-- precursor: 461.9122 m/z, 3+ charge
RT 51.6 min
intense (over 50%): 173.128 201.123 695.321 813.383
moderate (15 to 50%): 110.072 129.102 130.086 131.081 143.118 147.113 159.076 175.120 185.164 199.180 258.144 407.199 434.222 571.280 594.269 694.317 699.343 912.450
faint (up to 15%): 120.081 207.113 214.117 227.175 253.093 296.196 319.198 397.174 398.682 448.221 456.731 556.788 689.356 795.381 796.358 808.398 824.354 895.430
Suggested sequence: TGISLVNGAHDTAK (high, 99%)
Modified residues: none
Formula: C58H98N18O21
Theoretical neutral mass: 1382.7154 Da
Precursor error: -0.4 ppm
Matched intensity: 58%
Order not fixed by the main ion series: T1-G2, S4-L5, G8-A9, T12-A13
Peaks accounted for: 147.11: y1; 319.20: y3; 434.22: y4; 571.28: y5; 699.34: y7; 813.38: y8; 407.20: y8^2; 912.45: y9; 456.73: y9^2; 556.79: y11^2; 159.08: b2; 129.10: y1-18; 130.09: y1-17; 201.12: y2-17; 795.38: y8-18; 796.36: y8-17; 398.68: y8-17^2; 895.43: y9-17; 448.22: y9-17^2; 131.08: a2; 214.12: internal-VN; 253.09: internal-HD; 258.14: internal-GIS; 110.07: imm(H)

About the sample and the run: The protease used was trypsin. Measured on Q Exactive.